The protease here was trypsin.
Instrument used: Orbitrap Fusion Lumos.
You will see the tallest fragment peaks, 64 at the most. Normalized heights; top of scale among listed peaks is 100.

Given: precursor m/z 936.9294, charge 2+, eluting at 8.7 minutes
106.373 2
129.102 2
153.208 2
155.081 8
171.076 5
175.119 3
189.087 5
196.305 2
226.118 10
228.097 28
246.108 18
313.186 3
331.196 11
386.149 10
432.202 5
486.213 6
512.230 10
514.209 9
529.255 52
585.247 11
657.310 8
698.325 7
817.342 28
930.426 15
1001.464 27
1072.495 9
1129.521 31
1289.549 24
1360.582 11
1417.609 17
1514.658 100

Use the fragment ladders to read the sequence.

Since the precursor at m/z 936.9294 has charge 2+, its neutral mass is 1871.844 Da.

y series, read from the C-terminus, beginning at water plus a proton (19.018):
y1 175.119: +156.101 = R
y3 432.202: +257.083 = a gap consistent with C(+57.02) + P, or E + Q
y4 529.255: +97.053 = P
y5 657.310: +128.055 = Q
y6 817.342: +160.032 = C(+57.02)
y7 930.426: +113.084 = L/I
y8 1001.464: +71.038 = A
y9 1072.495: +71.031 = A
y10 1129.521: +57.026 = G
y11 1289.549: +160.028 = C(+57.02)
y12 1360.582: +71.033 = A
y13 1417.609: +57.027 = G
y14 1514.658: +97.049 = P
From the final y ion to the full peptide (MH+): 358.19 = residues left unassigned

In the b series, reading runs from the N-terminus and begins at a proton (1.007):
b2 189.087: +188.080 = a gap consistent with G + M, or S + T
b3 246.108: +57.021 = G

The complement of y 1514.658 lies 113.09 from b 246.108: L/I

The steps fix [188.080]GLPGAC[Carbamidomethyl]GAALC[Carbamidomethyl]QP[257.083]R, where a mass stands for residues that they leave open. L stands for leucine or isoleucine, which have the same mass.

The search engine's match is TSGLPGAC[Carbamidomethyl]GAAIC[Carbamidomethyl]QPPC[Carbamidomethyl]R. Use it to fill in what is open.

TS accounts for the 188.080 gap (calc. 188.080).
PC[Carbamidomethyl] accounts for the 257.083 gap (calc. 257.083).
Total: 1871.844 Da calculated, 1871.844 Da from the precursor.

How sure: firm
Fragment ions: 155.081 PG internal | 171.076 b2-H2O | 175.119 y1 | 189.087 b2 | 226.118 QP internal | 228.097 b3-H2O | 246.108 b3 | 313.186 GAAI internal | 386.149 C[Carbamidomethyl]QP internal | 432.202 y3 | 512.230 y4-NH3 | 514.209 PGAC[Carbamidomethyl]GA internal | 529.255 y4 | 657.310 y5 | 817.342 y6 | 930.426 y7 | 1001.464 y8 | 1072.495 y9 | 1129.521 y10 | 1289.549 y11 | 1360.582 y12 | 1417.609 y13 | 1514.658 y14